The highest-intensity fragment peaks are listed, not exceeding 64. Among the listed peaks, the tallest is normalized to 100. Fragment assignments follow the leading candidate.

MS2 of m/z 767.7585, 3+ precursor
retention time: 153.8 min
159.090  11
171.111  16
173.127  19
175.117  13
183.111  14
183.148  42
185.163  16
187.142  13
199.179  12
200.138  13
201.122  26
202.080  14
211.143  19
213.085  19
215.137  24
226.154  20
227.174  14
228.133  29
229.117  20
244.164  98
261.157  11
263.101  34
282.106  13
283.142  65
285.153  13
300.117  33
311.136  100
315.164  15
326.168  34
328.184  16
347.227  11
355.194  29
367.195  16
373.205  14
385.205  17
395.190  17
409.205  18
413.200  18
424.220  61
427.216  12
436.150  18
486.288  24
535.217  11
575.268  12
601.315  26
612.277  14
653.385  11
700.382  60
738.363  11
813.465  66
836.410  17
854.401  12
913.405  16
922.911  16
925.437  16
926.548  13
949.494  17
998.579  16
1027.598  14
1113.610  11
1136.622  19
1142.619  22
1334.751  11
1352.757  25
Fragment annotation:
244.164,y2
373.205,y3
486.288,y4
601.315,y5
700.382,y6
813.465,y7
926.548,y8
1027.598,y9
1142.619,y10
1352.757,y12
311.136,b2
424.220,b3
836.410,b7
949.494,b8
226.154,y2-18
355.194,y3-18
1334.751,y12-18
283.142,a2
173.127,internal-SL-28
183.111,internal-SL-18
183.148,internal-LP-28
187.142,internal-TL-28
199.179,internal-IL-28
201.122,internal-SL
211.143,internal-LP
213.085,internal-PD
215.137,internal-TL
227.174,internal-IL
229.117,internal-LD
261.157,internal-FI
282.106,internal-PDS-18
300.117,internal-PDS
326.168,internal-LPD
328.184,internal-LVD
413.200,internal-LPDS
427.216,internal-PLDT
653.385,internal-PLDTLL
Likeliest peptide: YFILPDSLPLDTLLVDIEPK
Confidence in the match: 0.99
Modifications: none | Molecular formula: C110H173N21O32 | Mass error: -0.8 ppm | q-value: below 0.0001 | Source protein: Small nuclear ribonucleoprotein Sm D1 (SNRPD1, A0A671UFD8) | Location: 67-86 | Species: Sparus aurata | Precursor neutral mass: 2300.254 Da | Order not shown by the fragments: Y1-F2, L4-S7, P9-L10, P19-K20

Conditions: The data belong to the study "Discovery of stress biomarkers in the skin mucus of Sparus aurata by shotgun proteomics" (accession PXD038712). The sample was taken from Sparus aurata. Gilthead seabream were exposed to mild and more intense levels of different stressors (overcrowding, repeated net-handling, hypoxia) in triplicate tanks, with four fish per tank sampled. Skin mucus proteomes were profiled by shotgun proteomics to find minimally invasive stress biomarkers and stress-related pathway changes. The protease used was trypsin. Which instrument? Q Exactive.